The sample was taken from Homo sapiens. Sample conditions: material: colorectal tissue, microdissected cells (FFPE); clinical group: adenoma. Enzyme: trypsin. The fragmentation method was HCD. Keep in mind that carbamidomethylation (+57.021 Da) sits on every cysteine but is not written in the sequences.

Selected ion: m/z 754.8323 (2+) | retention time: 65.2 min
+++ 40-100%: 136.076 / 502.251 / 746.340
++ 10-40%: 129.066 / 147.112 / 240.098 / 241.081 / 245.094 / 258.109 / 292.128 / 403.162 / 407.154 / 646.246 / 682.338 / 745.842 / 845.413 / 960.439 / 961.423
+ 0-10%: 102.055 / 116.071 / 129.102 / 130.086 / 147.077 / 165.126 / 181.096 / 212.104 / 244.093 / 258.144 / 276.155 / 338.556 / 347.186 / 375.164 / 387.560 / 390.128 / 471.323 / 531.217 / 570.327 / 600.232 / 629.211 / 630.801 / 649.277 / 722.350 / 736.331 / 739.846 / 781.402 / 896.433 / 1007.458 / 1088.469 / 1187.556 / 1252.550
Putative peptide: EQYQDVPM[Oxidation]PEEK, probability 99%
Modifications: oxidation on M8
Calculated mass: 1507.6501 Da
Share of listed intensity explained: 79%
Bond coverage: 8 of 11
Protein match: Plakophilin-2 (PKP2, Q99959)
Residues: 657-668
Protein's organism: Homo sapiens
Precursor neutral mass: 1507.650 Da
Stretches of unproven order: E1-Q2, Y3-Q4, P9-E10
Marked peaks:
y6: 746.340
immonium Y: 136.076
y4: 502.251
b2-18: 240.098
b2: 258.109
internal YQD: 407.154
y6-64: 682.338
y8: 960.439
b3-18: 403.162
y7: 845.413
internal QY: 292.128
b5-18: 646.246
b2-17: 241.081
y1: 147.112
internal PM[Oxidation]: 245.094
y2: 276.155
a1: 102.055
y8-64: 896.433
internal PM[Oxidation]PEE: 600.232
y2-18: 258.144
y1-18: 129.102
y10-64: 1187.556
b4-18: 531.217
y5: 649.277
internal QD: 244.093
y1-17: 130.086